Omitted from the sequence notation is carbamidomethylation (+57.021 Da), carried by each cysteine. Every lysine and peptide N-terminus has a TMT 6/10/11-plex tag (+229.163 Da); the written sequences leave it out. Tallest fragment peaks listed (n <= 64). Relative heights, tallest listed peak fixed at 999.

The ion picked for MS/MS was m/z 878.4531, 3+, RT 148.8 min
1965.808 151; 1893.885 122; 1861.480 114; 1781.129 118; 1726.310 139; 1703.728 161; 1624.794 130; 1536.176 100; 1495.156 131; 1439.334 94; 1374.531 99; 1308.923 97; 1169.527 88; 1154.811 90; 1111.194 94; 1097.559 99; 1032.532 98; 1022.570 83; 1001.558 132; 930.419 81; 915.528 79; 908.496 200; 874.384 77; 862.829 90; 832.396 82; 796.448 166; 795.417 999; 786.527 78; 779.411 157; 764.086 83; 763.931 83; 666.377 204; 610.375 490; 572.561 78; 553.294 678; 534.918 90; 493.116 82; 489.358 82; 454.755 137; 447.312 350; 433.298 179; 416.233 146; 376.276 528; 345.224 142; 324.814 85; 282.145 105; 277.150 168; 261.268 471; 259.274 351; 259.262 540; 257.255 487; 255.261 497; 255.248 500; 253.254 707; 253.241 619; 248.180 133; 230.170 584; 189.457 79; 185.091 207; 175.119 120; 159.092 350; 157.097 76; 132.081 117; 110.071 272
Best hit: GEHLEILNDTQGDWWYAK - 0.99
Elemental formula: C115[13C]8H179N27[15N]2O35 | Theoretical neutral mass: 2632.3327 Da | Mass error: +1.8 ppm | Matched intensity: 38% | Bonds covered: 10 of 17 | Protein match: Tyrosine-protein kinase (MGAL_10B092248B, A0A8B6FAT2) | Residues: 95-112 | Taxon: Mytilus galloprovincialis | Residues the ladder does not order: G1-E2, L7-G12, D13-W14
Fragment ions:
  795.42 b5+
  553.29 b3+
  230.17 whole tag
  376.28 y1+
  610.38 y3+
  159.09 imm. W
  447.31 y2+
  110.07 imm. H
  666.38 b4+
  908.50 b6+
  277.15 b3++
  796.45 y4+
  416.23 b2+
  454.76 b6++
  1097.56 y6+

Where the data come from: Sample organism: Mytilus galloprovincialis. Conditions of this sample: material: oocytes; multiplexed conditions: seawater control, DMSO 1.5 M, ethylene glycol 1.5 M, each cryoprotectant with flash freezing or monitored slow freezing; fraction: 5. The protein sample was treated with trypsin for digestion. Acquired on LTQ Orbitrap Elite.